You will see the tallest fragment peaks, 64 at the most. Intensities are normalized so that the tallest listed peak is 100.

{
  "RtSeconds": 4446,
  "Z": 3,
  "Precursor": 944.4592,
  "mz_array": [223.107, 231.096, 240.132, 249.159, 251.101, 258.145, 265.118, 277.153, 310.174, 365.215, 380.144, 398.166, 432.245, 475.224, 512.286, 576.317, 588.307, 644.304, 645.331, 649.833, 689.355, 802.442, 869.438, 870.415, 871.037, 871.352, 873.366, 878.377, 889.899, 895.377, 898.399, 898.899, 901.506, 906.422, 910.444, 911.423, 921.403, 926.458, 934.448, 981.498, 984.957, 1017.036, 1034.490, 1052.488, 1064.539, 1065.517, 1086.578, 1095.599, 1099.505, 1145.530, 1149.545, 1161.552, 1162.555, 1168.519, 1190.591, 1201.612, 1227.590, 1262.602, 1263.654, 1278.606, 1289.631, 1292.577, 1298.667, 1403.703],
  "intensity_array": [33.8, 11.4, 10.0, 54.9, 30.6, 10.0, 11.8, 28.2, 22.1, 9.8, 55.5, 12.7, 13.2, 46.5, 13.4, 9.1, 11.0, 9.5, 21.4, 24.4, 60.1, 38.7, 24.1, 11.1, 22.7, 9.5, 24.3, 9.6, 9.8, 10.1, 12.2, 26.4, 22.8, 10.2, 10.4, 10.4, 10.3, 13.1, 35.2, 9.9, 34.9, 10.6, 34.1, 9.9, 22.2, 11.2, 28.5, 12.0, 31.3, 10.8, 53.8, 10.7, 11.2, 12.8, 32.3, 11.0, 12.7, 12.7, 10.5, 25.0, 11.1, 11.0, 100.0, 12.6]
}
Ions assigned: 365.215 (y3 +AFK); 576.317 (y6 +GPG); 1190.591 (y11); 645.331 (y12++ +V); 1403.703 (y13 +N); 934.448 (y17++); 984.957 (y18++ +T); 1034.490 (y19++ +V); 1149.545 (y21++ +TE); 1227.590 (y23++ +GV); 277.153 (b2 +LY); 249.159 (a2); 240.132 (internal-TGV-H2O); 258.145 (internal-TGV)
Plausible peptides:
- LYTGVTEVTGDEYNVEELDKGPGAFK	probable
PTMs: none | Error: +0.3 ppm | Share of listed intensity explained: 27% | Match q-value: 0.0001 | Source protein: Large ribosomal subunit protein uL18 (A0A7M7GB40) | Location: 118-143 | Order taken from the database: L1-Y2, G4-V5, T6-E7, G10-Y13, E16-K20, G21-G23, A24-K26

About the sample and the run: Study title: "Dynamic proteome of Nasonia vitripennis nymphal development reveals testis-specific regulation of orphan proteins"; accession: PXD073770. The sample analysed here came from Nasonia vitripennis. enzyme=trypsin. The mass spectrometer used for acquisition was Q Exactive HF.